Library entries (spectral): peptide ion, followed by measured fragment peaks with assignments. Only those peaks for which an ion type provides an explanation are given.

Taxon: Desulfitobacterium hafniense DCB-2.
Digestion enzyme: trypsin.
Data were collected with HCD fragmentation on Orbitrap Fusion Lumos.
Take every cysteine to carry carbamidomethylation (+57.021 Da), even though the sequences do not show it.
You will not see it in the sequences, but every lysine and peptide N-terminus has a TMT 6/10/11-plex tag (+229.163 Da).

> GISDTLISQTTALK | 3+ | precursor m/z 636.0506
101.071 ... 3 (imm Q), 216.099 ... 13 (internal SQ), 230.171 ... 31 (intact tag), 372.282 ... 4 (a(2)), 376.277 ... 56 (y(1)), 400.278 ... 8 (b(2)),
487.311 ... 5 (b(3)), 489.362 ... 57 (y(2)), 560.399 ... 39 (y(3)), 602.337 ... 44 (b(4)), 661.447 ... 38 (y(4)), 675.390 ... 5 (a(5)),
685.374 ... 20 (b(5)-18), 703.385 ... 79 (b(5)), 762.495 ... 25 (y(5)), 788.474 ... 19 (a(6)), 798.459 ... 8 (b(6)-18), 816.469 ... 100 (b(6)),
890.552 ... 5 (y(6)), 901.558 ... 4 (a(7)), 929.553 ... 32 (b(7)), 959.578 ... 4 (y(7)-18), 977.586 ... 9 (y(7)), 998.575 ... 8 (b(8)-18),
1016.585 ... 9 (b(8))
Confidence in the match: 0.99

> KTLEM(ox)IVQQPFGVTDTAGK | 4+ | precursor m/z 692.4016
230.171 ... 85 (intact tag), 376.277 ... 48 (y(1)), 433.299 ... 100 (y(2)), 504.337 ... 33 (y(3)), 539.325 ... 36 (b(5)(2+)), 595.867 ... 28 (b(6)(2+)),
596.368 ... 39 (b(6)(2+) isotope), 605.384 ... 57 (y(4)), 645.401 ... 26 (b(7)(2+)), 709.428 ... 15 (b(8)(2+)), 709.932 ... 22 (b(8)(2+) isotope), 773.461 ... 18 (b(9)(2+)),
821.458 ... 26 (y(6))
Confidence in the match: 0.99

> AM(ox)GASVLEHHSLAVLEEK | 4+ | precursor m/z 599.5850
110.072 ... 50 (imm H), 230.171 ... 49 (intact tag), 376.277 ... 100 (y(1)), 455.899 ... 13 (b(11)(3+)), 487.310 ... 16 (y(2)-18), 505.266 ... 15 (b(3)),
505.321 ... 88 (y(2)), 571.300 ... 17 (b(9)(2+)), 616.353 ... 26 (y(3)-18), 634.364 ... 96 (y(3)), 639.829 ... 27 (b(10)(2+)), 663.336 ... 16 (b(5)),
674.340 ... 31 (b(11)-18(2+)), 683.345 ... 54 (b(11)(2+)), 730.882 ... 22 (b(12)-18(2+)), 739.888 ... 26 (b(12)(2+)), 747.448 ... 35 (y(4)), 762.404 ... 19 (b(6)),
775.406 ... 55 (b(13)(2+)), 940.533 ... 23 (b(8)-64), 1004.532 ... 32 (b(8)), 1077.593 ... 13 (b(9)-64), 1141.591 ... 23 (b(9))
Confidence in the match: 0.99

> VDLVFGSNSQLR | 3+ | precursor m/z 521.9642
120.081 ... 72 (imm F), 158.093 ... 3 (y(1)-17), 175.120 ... 14 (y(1)), 177.103 ... 4 (internal FG-28), 202.083 ... 3 (internal SN), 205.098 ... 6 (internal FG),
216.099 ... 3 (internal SQ), 230.171 ... 6 (intact tag), 271.178 ... 4 (y(2)-17), 288.204 ... 7 (y(2)), 301.245 ... 3 (a(1)), 329.240 ... 6 (b(1)),
346.137 ... 2 (internal GSNS), 399.237 ... 2 (y(3)-17), 416.263 ... 5 (y(3)), 444.268 ... 100 (b(2)), 503.296 ... 15 (y(4)), 529.357 ... 15 (a(3)),
557.352 ... 99 (b(3)), 600.312 ... 5 (y(5)-17), 617.339 ... 14 (y(5)), 628.426 ... 11 (a(4)), 656.421 ... 57 (b(4)), 687.345 ... 3 (y(6)-17),
704.371 ... 17 (y(6)), 743.382 ... 7 (y(7)-18), 744.370 ... 8 (y(7)-17), 761.393 ... 51 (y(7)), 803.490 ... 3 (b(5)), 860.511 ... 3 (b(6)),
890.451 ... 6 (y(8)-18), 891.442 ... 6 (y(8)-17), 908.461 ... 33 (y(8))
Confidence in the match: 0.99

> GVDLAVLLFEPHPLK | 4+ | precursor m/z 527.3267
110.072 ... 9 (imm H), 120.081 ... 10 (imm F), 185.166 ... 4 (internal VL-28), 199.181 ... 9 (internal LL-28), 207.125 ... 15 (internal PH-28), 213.161 ... 6 (internal VL),
227.176 ... 7 (internal LL), 230.171 ... 9 (intact tag), 233.166 ... 6 (internal LF-28), 235.120 ... 44 (internal PH), 249.125 ... 4 (internal FE-28), 261.161 ... 5 (internal LF),
277.120 ... 6 (internal FE), 362.241 ... 7 (y(4)(2+)), 376.278 ... 17 (y(1)), 386.262 ... 4 (b(2)), 410.768 ... 17 (y(5)(2+)), 466.283 ... 7 (y(6)-18(2+)),
489.362 ... 8 (y(2)), 501.289 ... 51 (b(3)), 548.824 ... 8 (y(7)(2+)), 586.415 ... 100 (y(3)), 605.366 ... 7 (y(8)(2+)), 605.867 ... 8 (y(8)(2+) isotope),
614.373 ... 37 (b(4)), 657.416 ... 10 (a(5)), 661.908 ... 6 (y(9)(2+)), 685.410 ... 71 (b(5)), 723.474 ... 6 (y(4)), 756.485 ... 5 (a(6)),
784.479 ... 25 (b(6)), 820.527 ... 14 (y(5)), 897.563 ... 7 (b(7))
Confidence in the match: 0.99

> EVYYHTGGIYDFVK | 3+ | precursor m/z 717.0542
110.072 ... 88 (imm H), 120.081 ... 5 (imm F), 136.076 ... 31 (imm Y), 216.099 ... 6 (internal TGG), 230.171 ... 30 (intact tag), 239.115 ... 7 (internal HT),
331.219 ... 6 (a(1)), 359.214 ... 22 (b(1)), 376.277 ... 50 (y(1)), 430.288 ... 8 (a(2)), 458.283 ... 40 (b(2)), 461.239 ... 15 (b(5)(2+)),
475.346 ... 25 (y(2)), 502.758 ... 7 (b(6)-18(2+)), 511.763 ... 10 (b(6)(2+)), 531.268 ... 13 (b(7)-18(2+)), 540.274 ... 8 (b(7)(2+)), 559.779 ... 16 (b(8)-18(2+)),
568.785 ... 33 (b(8)(2+)), 593.352 ... 11 (a(3)), 621.347 ... 88 (b(3)), 622.415 ... 41 (y(3)), 737.442 ... 28 (y(4)), 756.416 ... 26 (a(4)),
764.371 ... 5 (b(11)(2+)), 784.411 ... 100 (b(4)), 900.506 ... 33 (y(5)), 921.471 ... 7 (b(5)), 1070.611 ... 6 (y(7)), 1127.634 ... 14 (y(8)),
1228.680 ... 9 (y(9))
Confidence in the match: 0.99